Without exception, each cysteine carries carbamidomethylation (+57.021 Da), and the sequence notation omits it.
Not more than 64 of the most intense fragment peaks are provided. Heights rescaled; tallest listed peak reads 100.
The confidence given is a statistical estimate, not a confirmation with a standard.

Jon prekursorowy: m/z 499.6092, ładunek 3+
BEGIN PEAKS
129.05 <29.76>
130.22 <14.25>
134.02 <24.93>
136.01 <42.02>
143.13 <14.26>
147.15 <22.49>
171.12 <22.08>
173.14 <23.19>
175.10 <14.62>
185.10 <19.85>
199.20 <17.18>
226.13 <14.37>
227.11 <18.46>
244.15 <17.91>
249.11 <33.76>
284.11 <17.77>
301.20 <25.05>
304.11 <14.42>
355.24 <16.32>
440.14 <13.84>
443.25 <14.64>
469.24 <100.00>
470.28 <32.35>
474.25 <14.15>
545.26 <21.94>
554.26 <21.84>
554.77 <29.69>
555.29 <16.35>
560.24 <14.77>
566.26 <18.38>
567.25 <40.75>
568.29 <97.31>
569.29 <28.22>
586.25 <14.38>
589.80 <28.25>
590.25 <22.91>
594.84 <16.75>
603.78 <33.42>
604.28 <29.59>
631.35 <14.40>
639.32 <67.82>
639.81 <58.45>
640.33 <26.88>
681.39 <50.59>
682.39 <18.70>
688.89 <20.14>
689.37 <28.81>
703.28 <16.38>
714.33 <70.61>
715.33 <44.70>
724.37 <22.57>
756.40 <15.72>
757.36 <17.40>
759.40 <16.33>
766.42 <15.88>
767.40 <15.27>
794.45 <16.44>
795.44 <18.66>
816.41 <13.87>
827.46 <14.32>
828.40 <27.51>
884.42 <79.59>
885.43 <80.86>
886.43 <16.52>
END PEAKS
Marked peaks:
m/z 129.05: y1-H2O
m/z 143.13: b2
m/z 147.15: y1
m/z 226.13: y2-H2O
m/z 227.11: y2-NH3
m/z 244.15: y2
m/z 284.11: y3-NH3
m/z 301.20: y3
m/z 469.24: y5
m/z 470.28: y5 13C
m/z 554.26: b11-H2O^2
m/z 568.29: y6
m/z 569.29: y6 13C
m/z 589.80: b12-H2O^2
m/z 604.28: y12^2
m/z 681.39: y7
m/z 682.39: y7 13C
m/z 703.28: b7
m/z 794.45: y8
m/z 816.41: b8
Call: AAM[+15.9949]NEGLLIVPAGPK
Conf.: secure
Next best: none in contention
Precursor error: -0.7 ppm
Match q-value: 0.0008
Source protein: Acetylornithine aminotransferase (argD, Q111I1)
Protein positions: 378-392
Taxon: Trichodesmium erythraeum
Observed mass: 1495.806 Da

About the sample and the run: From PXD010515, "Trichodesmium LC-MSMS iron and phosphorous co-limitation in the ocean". organism=Trichodesmium erythraeum IMS101. Digestion enzyme: trypsin. MS/MS acquired on Orbitrap Fusion. Low-resolution MS/MS; allow 0.5 m/z on fragment masses.